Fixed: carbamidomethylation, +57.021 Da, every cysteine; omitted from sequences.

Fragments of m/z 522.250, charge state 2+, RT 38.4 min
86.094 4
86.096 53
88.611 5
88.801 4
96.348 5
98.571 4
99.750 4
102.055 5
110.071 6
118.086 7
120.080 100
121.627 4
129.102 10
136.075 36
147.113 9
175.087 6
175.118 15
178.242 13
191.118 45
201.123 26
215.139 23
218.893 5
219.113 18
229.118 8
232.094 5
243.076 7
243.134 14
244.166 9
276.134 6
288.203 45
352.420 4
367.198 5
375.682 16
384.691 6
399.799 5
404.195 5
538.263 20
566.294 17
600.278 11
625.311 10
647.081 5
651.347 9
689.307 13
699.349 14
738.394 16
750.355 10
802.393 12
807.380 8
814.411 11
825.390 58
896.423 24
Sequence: FAGW[Oxidation]YDLR
Conf.: 90%
Lower-ranked matches: none
Modified residues: oxidation on W4; Intensity explained: 64%; Measured neutral mass: 1042.485 Da
Peak assignments: 86.096 immonium L/I | 120.080 immonium F | 136.075 immonium Y | 175.118 y1 | 191.118 a2 | 201.123 int DL-CO | 219.113 b2 | 229.118 int DL | 276.134 b3 | 288.203 y2 | 375.682 y5-H2O^2+ | 384.691 y5^2+ | 404.195 y6-H2O^2+ | 566.294 y4 | 750.355 y5-H2O | 807.380 y6-H2O | 825.390 y6 | 896.423 y7

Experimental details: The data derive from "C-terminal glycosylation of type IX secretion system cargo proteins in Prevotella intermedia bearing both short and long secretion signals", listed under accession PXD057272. Organism(s): Prevotella intermedia ATCC 25611 = DSM 20706. Recorded for this sample: strain: ATCC 25611; medium: brain-heart infusion and tryptic soy broth with hemin, vitamin K and cysteine; time: 24 h growth. Proteins were digested with trypsin. The mass spectrometer was Orbitrap Fusion Lumos.